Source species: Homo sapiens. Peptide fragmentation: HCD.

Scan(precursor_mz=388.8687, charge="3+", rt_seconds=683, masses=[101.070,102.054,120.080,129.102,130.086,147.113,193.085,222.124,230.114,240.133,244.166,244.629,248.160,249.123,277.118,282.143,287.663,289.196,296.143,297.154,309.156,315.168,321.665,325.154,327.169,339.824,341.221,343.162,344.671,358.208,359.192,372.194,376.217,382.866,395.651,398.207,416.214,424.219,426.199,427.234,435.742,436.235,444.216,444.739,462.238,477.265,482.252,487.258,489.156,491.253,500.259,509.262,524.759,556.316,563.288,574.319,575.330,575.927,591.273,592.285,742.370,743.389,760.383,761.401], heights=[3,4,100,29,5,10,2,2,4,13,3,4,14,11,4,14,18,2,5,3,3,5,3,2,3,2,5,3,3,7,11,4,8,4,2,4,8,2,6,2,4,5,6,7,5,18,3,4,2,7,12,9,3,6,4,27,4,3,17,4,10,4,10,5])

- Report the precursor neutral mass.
  The calculation (m/z − 1.00728) × 3 returns 1163.584 Da.

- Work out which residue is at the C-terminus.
  Lysine, symbol K.

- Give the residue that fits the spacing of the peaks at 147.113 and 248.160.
  The difference is 101.047, which corresponds to threonine (T), residue mass 101.048.

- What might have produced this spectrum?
    FEKGEPTQTK | 99%

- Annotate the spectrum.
  Imm-F = 120.080, y1-H2O = 129.102, y5 = 574.319, y4 = 477.265, y5^2 = 287.663, b5 = 591.273, y2 = 248.160, y9-H2O^2 = 500.259, y3-NH3 = 359.192, a2 = 249.123, y7 = 760.383, y1 = 147.113, y7-H2O = 742.370, y9^2 = 509.262, y3 = 376.217, y3-H2O = 358.208, y8^2 = 444.739, y5-H2O = 556.316, b4-H2O = 444.216, internal-EKG = 315.168, y8-NH3^2 = 436.235, b4 = 462.238, b5^2 = 296.143, y1-NH3 = 130.086, b2 = 277.118, y8-H2O^2 = 435.742, Imm-E = 102.054, internal-TQ = 230.114, precursor-H2O^3 = 382.866, b6^2 = 344.671, Imm-Q = 101.070, internal-EKG-H2O = 297.154

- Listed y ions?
  y1, y2, y3, y4, y5, y7, y8 and y9.

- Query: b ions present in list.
  b2, b4, b5 and b6.